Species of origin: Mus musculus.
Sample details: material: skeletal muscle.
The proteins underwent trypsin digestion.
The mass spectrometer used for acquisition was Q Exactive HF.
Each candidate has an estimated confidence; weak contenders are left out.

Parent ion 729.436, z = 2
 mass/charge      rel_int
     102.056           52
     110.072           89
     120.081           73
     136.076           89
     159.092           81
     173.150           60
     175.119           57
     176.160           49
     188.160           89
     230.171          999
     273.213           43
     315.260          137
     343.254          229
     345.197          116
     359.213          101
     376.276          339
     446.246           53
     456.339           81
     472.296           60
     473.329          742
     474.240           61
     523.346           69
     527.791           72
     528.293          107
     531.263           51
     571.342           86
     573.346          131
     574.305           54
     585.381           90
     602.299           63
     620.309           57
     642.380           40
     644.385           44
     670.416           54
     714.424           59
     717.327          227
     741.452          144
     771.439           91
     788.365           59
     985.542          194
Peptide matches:
  (tmt)-ILQ(deam)EGVDPK(tmt) [very strong, 99%]
Modifications: a TMT 6/10/11-plex tag on the N-terminus, deamidation on Q3 and a TMT 6/10/11-plex tag on K9
Source protein: Trifunctional enzyme subunit alpha, mitochondrial (Hadha, Q8BMS1)
Location: 561-569
Observed mass: 1456.857 Da
Residues the ladder does not order: V6-D7
Fragment ions:
102.056 E immonium
230.171 cleaved tag
315.260 a1
343.254 b1
376.276 y1
456.339 b2
473.329 y2
585.381 b3
714.424 b4
771.439 b5
985.542 b7